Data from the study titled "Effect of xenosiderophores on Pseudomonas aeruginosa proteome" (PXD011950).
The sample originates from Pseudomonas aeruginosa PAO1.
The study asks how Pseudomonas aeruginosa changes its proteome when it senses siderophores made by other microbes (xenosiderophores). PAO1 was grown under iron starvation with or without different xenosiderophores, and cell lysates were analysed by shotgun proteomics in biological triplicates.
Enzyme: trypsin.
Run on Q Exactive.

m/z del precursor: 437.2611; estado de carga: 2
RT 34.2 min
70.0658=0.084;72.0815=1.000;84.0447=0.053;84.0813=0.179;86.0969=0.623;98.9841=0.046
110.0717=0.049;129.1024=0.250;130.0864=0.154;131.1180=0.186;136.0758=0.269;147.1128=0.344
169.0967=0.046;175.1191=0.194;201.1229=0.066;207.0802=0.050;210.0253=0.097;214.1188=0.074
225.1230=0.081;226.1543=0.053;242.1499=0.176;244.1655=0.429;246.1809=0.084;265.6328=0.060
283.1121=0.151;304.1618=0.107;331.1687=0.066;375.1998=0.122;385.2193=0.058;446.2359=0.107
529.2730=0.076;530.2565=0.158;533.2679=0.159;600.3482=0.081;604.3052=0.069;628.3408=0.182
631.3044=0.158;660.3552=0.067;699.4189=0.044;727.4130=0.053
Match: RIDGSVVK [98%]
PTMs: none
Formula: C37H68N12O12
Calculated mass: 872.5080 Da
Error: -0.4 ppm
Bond coverage: 4 of 7
Protein match: Insulin-cleaving metalloproteinase outer membrane protein (icmP, Q9HW32)
Taxon: Pseudomonas aeruginosa
Peak identities: Imm-V 72.0815, Imm-L/I 86.0969, y1 147.1128, y1-H2O 129.1024, b6 628.3408, Imm-K-NH3 84.0813, y1-NH3 130.0864, y2 246.1809, a6 600.3482, b5 529.2730, b3 385.2193, b7 727.4130, a7 699.4189